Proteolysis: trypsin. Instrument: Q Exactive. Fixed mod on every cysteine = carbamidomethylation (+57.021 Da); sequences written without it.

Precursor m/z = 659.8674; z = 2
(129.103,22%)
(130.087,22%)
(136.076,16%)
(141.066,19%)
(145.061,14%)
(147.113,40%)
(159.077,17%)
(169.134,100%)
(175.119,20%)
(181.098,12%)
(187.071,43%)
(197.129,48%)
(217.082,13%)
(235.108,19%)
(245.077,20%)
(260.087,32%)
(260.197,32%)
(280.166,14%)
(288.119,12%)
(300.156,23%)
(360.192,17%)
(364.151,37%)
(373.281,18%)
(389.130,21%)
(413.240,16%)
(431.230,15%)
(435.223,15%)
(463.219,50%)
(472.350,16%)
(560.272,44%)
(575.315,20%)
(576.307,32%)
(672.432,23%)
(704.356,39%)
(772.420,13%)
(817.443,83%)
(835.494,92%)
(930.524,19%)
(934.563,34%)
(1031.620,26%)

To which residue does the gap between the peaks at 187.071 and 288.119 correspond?
Delta = 101.048; match: threonine (T) (residue mass 101.048).

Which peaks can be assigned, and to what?
mz,ion
129.103,y1-18
130.087,y1-17
136.076,imm(Y)
147.113,y1
159.077,a2
187.071,b2
260.197,y2
288.119,b3
300.156,int. AEV
360.192,int. PVY
364.151,int. YAE
373.281,y3
413.240,int. AEVI
431.230,int. PVYA
463.219,int. VYAE
472.350,y4
560.272,int. PVYAE
672.432,y6
835.494,y7
934.563,y8
1031.620,y9

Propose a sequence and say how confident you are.
- ADTPVYAEVIIK, high, 99%
Likely also present: SGDEIIESLAER (2+), giving b2 145.061, y1 175.119, b3 260.087, b4 389.130, y5 575.315, y6 704.356, y7 817.443, y8 930.524